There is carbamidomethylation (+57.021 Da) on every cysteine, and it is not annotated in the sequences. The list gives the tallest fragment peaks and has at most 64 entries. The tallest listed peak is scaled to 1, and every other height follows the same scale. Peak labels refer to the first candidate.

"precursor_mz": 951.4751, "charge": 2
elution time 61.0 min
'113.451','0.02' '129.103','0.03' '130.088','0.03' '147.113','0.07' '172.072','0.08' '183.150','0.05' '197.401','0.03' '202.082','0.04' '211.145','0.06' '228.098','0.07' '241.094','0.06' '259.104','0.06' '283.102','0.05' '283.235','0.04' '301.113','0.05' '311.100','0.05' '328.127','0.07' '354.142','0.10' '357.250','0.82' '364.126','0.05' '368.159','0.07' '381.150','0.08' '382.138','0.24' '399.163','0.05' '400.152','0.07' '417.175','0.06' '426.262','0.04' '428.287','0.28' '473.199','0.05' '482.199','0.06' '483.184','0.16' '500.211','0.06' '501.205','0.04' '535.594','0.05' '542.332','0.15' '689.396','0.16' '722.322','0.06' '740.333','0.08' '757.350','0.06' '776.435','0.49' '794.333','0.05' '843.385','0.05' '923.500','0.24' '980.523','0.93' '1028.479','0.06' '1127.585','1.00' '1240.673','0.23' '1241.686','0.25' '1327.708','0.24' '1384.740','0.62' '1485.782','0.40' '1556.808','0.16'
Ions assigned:
147.11  y1+ +K
357.25  y3+ +PL
428.29  y4+ +A
542.33  y5+ +N
689.40  y6+ +F
776.44  y7+ +S
923.50  y8+ +F
980.52  y9+ +G
1127.59  y10+ +F
1240.67  y11+ +L
1327.71  y12+ +S
1384.74  y13+ +G
1485.78  y14+ +T
1556.81  y15+ +A
172.07  b2+ +GN
259.10  b3+ +S
417.18  b5+ +SA
129.10  y1-H2O+
130.09  y1-NH3+
241.09  b3-H2O+
328.13  b4-H2O+
399.16  b5-H2O+
400.15  b5-NH3+
500.21  b6-H2O+
757.35  b9-H2O+
183.15  internal PL-CO
202.08  internal NS
211.15  internal PL
1241.69  y11+ isotope
ID: GNSSATGSLFGFSFNAPLK (prob. 99%)
Modified residues: none | Elemental formula: C86H128N22O27 | Theoretical neutral mass: 1900.9319 Da | Share of listed intensity explained: 81% | Bonds covered: 16 of 18 | Precursor neutral mass: 1900.936 Da | Order not fixed by the main ion series: G1-N2, P17-L18

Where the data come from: The specimen is from Homo sapiens. Fragmented by HCD.